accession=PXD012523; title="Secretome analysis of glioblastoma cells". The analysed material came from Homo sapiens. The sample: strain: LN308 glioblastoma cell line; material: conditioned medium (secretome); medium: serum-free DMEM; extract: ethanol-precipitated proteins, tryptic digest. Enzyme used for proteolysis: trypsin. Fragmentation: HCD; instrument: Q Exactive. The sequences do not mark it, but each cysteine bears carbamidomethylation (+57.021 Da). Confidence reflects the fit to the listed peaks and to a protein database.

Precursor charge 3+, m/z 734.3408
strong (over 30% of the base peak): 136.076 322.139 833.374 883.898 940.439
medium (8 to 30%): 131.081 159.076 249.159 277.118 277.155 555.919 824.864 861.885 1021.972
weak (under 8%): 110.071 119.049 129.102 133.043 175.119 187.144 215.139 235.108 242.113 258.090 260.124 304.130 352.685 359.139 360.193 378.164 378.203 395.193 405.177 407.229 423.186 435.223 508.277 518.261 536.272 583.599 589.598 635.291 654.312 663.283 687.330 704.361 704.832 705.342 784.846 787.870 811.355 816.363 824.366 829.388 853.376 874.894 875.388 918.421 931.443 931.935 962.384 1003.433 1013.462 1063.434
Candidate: SAYITPCTTSVSNDVCNRR
Conf.: very strong
Modified residues: only the fixed ones
Calculated monoisotopic mass: 2200.0001 Da
Precursor error: +0.2 ppm
Intensity explained: 85%
Source protein: GDNF family receptor alpha-1 (GFRA1, P56159)
Residues: 172-190
Protein's organism: Homo sapiens
Identified fragments: a2 (131.081), Imm-C(cam) (133.043), Imm-Y (136.076), b2 (159.076), y1 (175.119), internal IT-CO (187.144), internal IT (215.139), internal AY (235.108), internal YI-CO (249.159), internal PC (258.090), internal YI (277.155), b3-H2O (304.130), b3 (322.139), y5++ (352.685), internal TPC (359.139), internal YIT-H2O (360.193), internal YIT (378.203), a4 (407.229), b4 (435.223), a5 (508.277), b5-H2O (518.261), b5 (536.272), y11++ (654.312), y5-NH3 (687.330), y5 (704.361), y12++ (704.832), y13++ (784.846), y14-H2O++ (824.366), y14-NH3++ (824.864), y14++ (833.374), y15-H2O++ (874.894), y15-NH3++ (875.388), y15++ (883.898), y16-H2O++ (931.443), y16-NH3++ (931.935), y16++ (940.439), y8-NH3 (1003.433), y17-NH3++ (1013.462), y17++ (1021.972)